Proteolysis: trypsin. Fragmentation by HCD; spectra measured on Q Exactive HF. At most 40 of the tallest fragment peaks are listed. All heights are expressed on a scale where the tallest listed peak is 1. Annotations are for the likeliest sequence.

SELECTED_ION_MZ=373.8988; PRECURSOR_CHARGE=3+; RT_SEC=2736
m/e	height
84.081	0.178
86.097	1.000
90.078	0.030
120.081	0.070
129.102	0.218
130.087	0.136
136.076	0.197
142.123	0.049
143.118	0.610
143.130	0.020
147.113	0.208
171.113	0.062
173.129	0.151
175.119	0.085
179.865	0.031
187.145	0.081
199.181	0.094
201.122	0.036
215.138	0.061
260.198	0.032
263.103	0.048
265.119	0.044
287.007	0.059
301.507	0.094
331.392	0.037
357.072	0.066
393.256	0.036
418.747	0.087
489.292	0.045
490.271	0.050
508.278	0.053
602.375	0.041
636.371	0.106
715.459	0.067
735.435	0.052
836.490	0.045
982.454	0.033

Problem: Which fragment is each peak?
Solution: 147.113: y(1) +K, 393.256: y(3) +FV, 508.278: y(4) +D, 636.371: y(5) +K, 735.435: y(6) +V, 836.490: y(7) +T, 418.747: y(7)++, 171.113: b(2) +GL, 129.102: y(1)-H2O, 130.087: y(1)-NH3, 490.271: y(4)-H2O, 143.118: a(2), 187.145: internal IT-CO, 215.138: internal IT, 263.103: internal DF, 84.081: K-NH3 immonium, 86.097: L/I immonium, 120.081: F immonium

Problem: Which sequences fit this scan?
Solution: GLITVKDFVK - 99%

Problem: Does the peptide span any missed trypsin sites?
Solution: Yes, 1: after K6.

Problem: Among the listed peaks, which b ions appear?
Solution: b2.

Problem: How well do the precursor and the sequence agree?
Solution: Using the theoretical m/z of 373.8973, one obtains an error of +4.1 ppm.